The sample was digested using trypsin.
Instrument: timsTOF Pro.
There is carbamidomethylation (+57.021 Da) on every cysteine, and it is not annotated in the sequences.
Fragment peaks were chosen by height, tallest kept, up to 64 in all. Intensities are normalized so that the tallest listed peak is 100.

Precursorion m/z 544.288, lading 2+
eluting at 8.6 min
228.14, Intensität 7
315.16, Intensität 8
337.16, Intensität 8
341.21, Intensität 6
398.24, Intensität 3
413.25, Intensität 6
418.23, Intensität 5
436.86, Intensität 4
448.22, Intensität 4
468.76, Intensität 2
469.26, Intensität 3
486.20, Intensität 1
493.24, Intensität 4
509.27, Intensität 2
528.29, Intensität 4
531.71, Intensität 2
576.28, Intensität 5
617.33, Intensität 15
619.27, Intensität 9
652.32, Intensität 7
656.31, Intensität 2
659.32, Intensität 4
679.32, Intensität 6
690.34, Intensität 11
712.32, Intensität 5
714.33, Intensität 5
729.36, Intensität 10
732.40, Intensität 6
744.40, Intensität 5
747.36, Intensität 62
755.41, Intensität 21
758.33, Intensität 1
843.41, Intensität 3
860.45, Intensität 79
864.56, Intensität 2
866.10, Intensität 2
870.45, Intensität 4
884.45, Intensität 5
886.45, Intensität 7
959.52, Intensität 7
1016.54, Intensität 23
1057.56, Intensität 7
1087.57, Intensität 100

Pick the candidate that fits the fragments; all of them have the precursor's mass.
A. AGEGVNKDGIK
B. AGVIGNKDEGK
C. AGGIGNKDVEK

B fits best.

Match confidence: confident, 99%
Fragment assignments:
y6 690.34
y7 747.36
y8 860.45
y9 959.52
y10 1016.54
b3 228.14
b4 341.21
b5 398.24
b8 755.41
b9 884.45
y3-18 315.16
y6-17^2 337.16
y7-18 729.36
y8-17 843.41
precursor 1087.57
int(IGNK) 413.25